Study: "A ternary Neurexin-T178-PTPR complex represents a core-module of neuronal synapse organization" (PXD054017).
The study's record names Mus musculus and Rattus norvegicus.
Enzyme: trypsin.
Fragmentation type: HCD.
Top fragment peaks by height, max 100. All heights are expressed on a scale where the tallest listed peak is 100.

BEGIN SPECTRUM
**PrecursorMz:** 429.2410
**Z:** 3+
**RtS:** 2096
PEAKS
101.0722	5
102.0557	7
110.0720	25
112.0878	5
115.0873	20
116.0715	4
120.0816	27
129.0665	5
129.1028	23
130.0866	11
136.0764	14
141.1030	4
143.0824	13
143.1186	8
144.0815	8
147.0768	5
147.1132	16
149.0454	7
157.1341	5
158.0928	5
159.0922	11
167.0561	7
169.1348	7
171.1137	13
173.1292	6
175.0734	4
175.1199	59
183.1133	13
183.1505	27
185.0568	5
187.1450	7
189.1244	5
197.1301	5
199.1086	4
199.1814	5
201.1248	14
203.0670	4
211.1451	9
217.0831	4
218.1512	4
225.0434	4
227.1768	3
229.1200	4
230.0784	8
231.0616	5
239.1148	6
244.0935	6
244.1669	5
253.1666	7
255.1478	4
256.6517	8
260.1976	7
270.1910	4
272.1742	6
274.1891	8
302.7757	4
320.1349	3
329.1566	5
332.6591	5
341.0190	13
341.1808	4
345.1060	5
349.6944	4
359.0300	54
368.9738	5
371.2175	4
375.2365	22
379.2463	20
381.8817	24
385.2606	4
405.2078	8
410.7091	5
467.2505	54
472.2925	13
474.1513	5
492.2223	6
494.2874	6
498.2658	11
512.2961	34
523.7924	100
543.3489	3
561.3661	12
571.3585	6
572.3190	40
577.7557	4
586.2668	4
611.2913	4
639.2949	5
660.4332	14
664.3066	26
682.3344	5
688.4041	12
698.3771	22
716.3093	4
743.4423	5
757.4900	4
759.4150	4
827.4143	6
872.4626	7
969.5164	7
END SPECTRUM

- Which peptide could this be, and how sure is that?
  AAPLLRPGGYDR
Probability: 99%

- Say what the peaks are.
  y1 (175.1199), y6 (664.3066), y6++ (332.6591), y7++ (410.7091), y8++ (467.2505), y9++ (523.7924), y10++ (572.3190), y10+++ (381.8817), b2 (143.0824), y1-NH3 (158.0928), y4-H2O (492.2223), a2 (115.0873), R-NH3 immonium (112.0878), Y immonium (136.0764)